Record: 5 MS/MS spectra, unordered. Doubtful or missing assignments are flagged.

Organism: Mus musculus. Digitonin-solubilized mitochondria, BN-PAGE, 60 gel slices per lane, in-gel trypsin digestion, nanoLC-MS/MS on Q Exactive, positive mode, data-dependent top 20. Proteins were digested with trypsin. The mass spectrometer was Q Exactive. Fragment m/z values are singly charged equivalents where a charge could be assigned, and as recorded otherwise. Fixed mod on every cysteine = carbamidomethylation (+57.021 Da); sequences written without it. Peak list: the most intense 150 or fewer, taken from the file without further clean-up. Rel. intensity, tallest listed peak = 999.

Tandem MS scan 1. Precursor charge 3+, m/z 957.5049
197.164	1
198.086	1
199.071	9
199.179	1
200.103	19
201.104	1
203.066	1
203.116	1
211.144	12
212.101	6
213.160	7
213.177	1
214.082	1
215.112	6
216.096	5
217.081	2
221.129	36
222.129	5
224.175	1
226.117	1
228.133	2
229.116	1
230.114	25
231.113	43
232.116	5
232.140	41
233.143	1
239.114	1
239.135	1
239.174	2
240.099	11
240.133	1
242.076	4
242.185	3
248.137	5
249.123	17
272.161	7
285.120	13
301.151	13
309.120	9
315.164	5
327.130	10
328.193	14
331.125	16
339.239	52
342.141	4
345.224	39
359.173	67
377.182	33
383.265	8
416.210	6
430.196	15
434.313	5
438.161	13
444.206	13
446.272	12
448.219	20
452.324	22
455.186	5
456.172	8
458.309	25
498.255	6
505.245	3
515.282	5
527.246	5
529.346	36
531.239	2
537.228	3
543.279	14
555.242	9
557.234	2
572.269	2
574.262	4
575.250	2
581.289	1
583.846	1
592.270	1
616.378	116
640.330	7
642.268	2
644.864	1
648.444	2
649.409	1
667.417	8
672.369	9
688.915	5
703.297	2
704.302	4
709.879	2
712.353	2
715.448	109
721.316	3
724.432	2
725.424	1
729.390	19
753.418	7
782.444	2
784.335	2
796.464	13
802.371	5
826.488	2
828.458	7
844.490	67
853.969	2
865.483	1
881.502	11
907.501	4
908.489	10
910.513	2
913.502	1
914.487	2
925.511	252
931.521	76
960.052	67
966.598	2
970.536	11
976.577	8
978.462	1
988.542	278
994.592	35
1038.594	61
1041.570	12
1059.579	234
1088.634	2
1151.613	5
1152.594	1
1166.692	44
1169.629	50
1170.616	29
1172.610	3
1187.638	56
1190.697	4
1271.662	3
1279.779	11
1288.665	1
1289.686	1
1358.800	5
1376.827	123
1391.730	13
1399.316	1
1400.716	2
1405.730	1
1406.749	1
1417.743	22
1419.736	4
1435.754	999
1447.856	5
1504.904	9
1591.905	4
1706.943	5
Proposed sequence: PITGFLRPSTQSGRPGTM[Oxidation]EQAIRTPR, unlikely
Assigned peaks: {"970.536": "y8", "211.144": "b2", "1169.629": "y21-NH3++", "1271.662": "y23-NH3++", "865.483": "b8-NH3", "1435.754": "precursor++"}

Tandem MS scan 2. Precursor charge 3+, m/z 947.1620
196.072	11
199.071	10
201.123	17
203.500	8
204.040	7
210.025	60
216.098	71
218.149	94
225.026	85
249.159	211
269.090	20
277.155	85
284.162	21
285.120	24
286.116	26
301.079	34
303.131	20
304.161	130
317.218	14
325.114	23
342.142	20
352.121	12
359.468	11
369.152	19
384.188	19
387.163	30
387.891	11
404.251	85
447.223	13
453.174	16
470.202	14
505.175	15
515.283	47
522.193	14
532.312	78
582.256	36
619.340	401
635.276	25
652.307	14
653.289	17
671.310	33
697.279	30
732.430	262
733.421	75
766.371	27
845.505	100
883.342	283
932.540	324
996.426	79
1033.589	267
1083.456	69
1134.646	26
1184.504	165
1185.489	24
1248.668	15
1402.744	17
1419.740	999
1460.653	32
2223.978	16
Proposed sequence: ILFRPVASQLPRIYTSIGEDYDER via the M+1 peak, probable or ILFRPVASQ[Deamidated]LPRIYTSIGEDYDER, unlikely
Either deamidation, or the instrument picked a heavier isotope.
Calculated monoisotopic mass: 2837.4712 Da; Share of listed intensity explained: 39%; Stretches of unproven order: I1-R12, I13-Y14, G18-E19, Y21-D22, E23-R24
Assigned peaks for the first candidate: {"304.161": "y2", "582.256": "y4", "697.279": "y5", "883.342": "y7", "996.426": "y8", "1083.456": "y9", "1184.504": "y10", "1460.653": "y12", "1419.740": "precursor++"}

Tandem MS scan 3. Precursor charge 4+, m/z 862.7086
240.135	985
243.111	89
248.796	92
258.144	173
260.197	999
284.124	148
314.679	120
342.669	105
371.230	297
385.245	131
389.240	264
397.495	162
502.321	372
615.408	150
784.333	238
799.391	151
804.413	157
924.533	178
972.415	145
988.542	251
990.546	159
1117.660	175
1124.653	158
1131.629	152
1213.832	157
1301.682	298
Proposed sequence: IVVHM[Oxidation]AHALKPGEFGLASICNGGGGASALLIEKL via the M+1 peak, unlikely
Assigned peaks: {"260.197": "y2", "389.240": "y3", "502.321": "y4", "615.408": "y5", "804.413": "b7", "988.542": "b9", "371.230": "y3-H2O", "243.111": "int. GGGA", "284.124": "int. PGE", "385.245": "int. LASI"}

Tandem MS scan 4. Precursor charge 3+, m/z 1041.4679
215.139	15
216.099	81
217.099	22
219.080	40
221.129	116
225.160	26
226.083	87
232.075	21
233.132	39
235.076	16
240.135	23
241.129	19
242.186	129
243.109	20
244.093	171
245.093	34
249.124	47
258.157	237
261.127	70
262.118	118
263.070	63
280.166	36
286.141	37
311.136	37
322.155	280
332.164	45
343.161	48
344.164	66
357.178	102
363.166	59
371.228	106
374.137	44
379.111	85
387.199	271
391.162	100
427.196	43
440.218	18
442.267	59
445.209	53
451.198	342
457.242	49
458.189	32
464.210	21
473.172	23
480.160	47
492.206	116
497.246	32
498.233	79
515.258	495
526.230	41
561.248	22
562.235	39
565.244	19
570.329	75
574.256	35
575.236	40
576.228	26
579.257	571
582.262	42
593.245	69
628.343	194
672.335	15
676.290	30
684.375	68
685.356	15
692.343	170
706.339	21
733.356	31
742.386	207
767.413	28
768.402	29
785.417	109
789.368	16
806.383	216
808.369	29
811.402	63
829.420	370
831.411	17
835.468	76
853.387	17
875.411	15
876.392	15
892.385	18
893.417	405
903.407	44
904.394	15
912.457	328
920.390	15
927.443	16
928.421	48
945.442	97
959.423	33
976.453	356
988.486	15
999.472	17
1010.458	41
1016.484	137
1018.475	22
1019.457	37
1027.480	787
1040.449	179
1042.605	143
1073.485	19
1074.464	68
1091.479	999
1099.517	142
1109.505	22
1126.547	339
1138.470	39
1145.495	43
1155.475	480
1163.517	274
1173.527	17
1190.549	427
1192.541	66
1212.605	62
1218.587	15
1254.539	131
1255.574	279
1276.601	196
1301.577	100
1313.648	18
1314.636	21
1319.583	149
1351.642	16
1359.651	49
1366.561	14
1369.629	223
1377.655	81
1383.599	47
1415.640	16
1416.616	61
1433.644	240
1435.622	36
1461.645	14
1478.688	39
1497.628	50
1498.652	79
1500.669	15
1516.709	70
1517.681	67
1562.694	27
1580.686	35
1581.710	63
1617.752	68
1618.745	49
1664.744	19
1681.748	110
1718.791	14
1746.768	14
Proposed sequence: LKEAQNTCAM[Oxidation]LTTFNEVDM[Dioxidation]SNIQEMR, possible or LKEAQNTCAM[Oxidation]LTTFNEVDMSNIQEM[Dioxidation]R, unlikely
Too few site-determining ions to place the modification firmly.
Assigned peaks for the first candidate: {"1155.475": "y9", "1254.539": "y10", "1383.599": "y11", "1497.628": "y12", "242.186": "b2", "371.228": "b3", "442.267": "b4", "570.329": "b5", "684.375": "b6", "785.417": "b7", "945.442": "b8", "1016.484": "b9", "1163.517": "b10", "582.262": "b10++", "1276.601": "b11", "1377.655": "b12", "1478.688": "b13", "1138.470": "y9-NH3", "1366.561": "y11-NH3", "225.160": "b2-NH3", "767.413": "b7-H2O", "768.402": "b7-NH3", "927.443": "b8-H2O", "928.421": "b8-NH3", "999.472": "b9-NH3", "1099.517": "b10-CH4SO", "1145.495": "b10-H2O", "1212.605": "b11-CH4SO", "1313.648": "b12-CH4SO", "1359.651": "b12-H2O", "1461.645": "b13-NH3", "988.486": "a9"}

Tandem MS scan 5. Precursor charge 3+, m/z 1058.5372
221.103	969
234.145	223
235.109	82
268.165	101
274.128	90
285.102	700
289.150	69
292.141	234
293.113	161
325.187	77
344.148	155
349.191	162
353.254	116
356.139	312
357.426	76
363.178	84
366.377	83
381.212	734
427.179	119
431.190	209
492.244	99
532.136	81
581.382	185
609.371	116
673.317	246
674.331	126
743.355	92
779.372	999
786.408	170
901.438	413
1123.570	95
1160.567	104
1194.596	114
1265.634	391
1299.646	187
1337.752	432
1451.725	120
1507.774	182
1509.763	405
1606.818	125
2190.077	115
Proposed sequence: M[Oxidation]HAAYIRPGGVHQDLPLGLLDDIYEFSK via the M+2 peak, probable
Calculated monoisotopic mass: 3170.5859 Da; Share of listed intensity explained: 54%; Stretches of unproven order: M1-H2, Y5-L15, P16-L17, G18-D21, Y24-E25, S27-K28
Assigned peaks: {"234.145": "y2", "381.212": "y3", "673.317": "y5", "786.408": "y6", "901.438": "y7", "1299.646": "y11", "1509.763": "y13", "285.102": "b2", "356.139": "b3", "427.179": "b4", "492.244": "y4-H2O", "221.103": "b2-CH4SO", "292.141": "b3-CH4SO", "363.178": "b4-CH4SO", "268.165": "int. PLG", "344.148": "int. LDD"}